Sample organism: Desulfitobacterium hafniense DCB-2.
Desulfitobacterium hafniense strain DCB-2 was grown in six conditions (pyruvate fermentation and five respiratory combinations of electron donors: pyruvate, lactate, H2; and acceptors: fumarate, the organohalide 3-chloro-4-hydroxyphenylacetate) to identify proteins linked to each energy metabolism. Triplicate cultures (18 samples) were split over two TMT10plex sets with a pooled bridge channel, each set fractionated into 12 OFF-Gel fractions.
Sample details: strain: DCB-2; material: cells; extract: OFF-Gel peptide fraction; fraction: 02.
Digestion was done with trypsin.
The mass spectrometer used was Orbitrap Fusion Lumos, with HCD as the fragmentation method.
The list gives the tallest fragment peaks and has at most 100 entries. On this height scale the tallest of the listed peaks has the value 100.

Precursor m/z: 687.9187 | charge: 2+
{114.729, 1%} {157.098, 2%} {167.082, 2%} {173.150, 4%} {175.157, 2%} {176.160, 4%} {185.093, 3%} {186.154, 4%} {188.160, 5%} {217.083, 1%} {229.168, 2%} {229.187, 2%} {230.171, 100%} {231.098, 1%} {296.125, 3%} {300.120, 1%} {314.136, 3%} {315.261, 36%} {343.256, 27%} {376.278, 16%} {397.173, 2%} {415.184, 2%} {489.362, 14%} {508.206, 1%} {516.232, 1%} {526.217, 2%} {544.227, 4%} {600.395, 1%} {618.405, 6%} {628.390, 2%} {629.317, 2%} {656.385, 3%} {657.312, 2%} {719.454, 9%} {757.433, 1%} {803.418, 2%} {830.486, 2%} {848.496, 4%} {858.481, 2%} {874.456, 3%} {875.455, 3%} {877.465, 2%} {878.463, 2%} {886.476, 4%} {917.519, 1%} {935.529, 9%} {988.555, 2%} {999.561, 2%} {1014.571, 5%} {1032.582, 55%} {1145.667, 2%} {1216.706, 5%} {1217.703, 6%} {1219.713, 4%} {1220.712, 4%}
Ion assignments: y1 (376.28) | y2 (489.36) | y3 (618.41) | y4 (719.45) | y5 (848.50) | y6 (935.53) | y7 (1032.58) | b1 (343.26) | b4 (656.39) | b5 (757.43) | b6 (886.48) | b7 (999.56) | y3-H2O (600.40) | y5-H2O (830.49) | y6-H2O (917.52) | y7-H2O (1014.57) | a1 (315.26) | a4 (628.39) | a6 (858.48) | int PS-CO (157.10) | int PS-H2O (167.08) | int PS (185.09) | int SE (217.08) | int ET (231.10) | int PSE-H2O (296.13) | int PSE (314.14) | int PSET (415.18) | int PSETE (544.23) | int PSETEL (657.31) | tag ion (230.17)
Best candidate: (tmt)-IPSETELK(tmt) (0.99)
Mods: a TMT 6/10/11-plex tag on the N-terminus and a TMT 6/10/11-plex tag on K8
Precursor error: +4.1 ppm
Bonds covered: 7 of 7
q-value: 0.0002
Protein: FAD:protein FMN transferase (Dhaf_1499, B8FP26)
Location: 167-174
Taxon: Desulfitobacterium hafniense
Neutral mass: 1373.823 Da